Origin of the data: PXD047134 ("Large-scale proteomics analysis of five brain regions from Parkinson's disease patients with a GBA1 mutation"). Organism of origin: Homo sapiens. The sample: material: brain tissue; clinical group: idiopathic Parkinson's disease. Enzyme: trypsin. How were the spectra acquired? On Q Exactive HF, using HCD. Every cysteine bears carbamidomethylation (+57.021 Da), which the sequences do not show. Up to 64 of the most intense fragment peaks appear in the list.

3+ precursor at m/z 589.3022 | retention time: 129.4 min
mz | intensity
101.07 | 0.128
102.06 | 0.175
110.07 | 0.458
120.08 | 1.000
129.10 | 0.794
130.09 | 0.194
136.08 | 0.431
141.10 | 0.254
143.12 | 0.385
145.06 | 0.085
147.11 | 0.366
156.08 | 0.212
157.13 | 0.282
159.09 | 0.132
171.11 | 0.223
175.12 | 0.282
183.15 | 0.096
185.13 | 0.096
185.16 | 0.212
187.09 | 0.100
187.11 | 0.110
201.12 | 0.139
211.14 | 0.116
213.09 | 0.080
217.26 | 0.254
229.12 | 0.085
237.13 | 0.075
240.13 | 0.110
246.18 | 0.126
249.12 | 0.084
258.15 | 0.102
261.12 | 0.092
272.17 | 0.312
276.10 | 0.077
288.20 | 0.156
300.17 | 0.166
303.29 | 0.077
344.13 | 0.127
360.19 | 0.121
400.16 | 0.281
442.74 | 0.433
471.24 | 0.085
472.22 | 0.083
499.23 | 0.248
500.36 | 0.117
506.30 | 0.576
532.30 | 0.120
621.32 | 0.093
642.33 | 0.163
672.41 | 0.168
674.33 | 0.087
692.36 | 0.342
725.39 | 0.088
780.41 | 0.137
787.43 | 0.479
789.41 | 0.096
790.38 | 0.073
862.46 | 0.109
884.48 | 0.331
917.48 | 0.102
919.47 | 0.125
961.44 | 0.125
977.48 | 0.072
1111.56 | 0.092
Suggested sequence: GLKPMDFN[+0.9840]GLADPYVK
Probability correct: 98%
Modifications: deamidation on N8; Elemental formula: C81H124N18O24S; Calculated monoisotopic mass: 1764.8757 Da; Precursor error: +5.2 ppm; Explained intensity: 47%; Protein's organism: Homo sapiens; Neutral mass: 1764.885 Da; Stretches of unproven order: G1-L2, K3-D6, P13-Y14
Assignments: 120.08 (Imm-F), 129.10 (y1-H2O+), 130.09 (y1-NH3+), 136.08 (Imm-Y), 141.10 (b3-H2O++), 143.12 (a2+), 147.11 (y1+), 171.11 (b2+), 246.18 (y2+), 360.19 (PYV internal), 472.22 (b9-H2O++), 506.30 (y4+), 621.32 (y5+), 642.33 (b6+), 692.36 (y6+), 787.43 (y7-H2O+), 789.41 (b7+), 862.46 (y8+), 961.44 (b9+), 977.48 (y9+)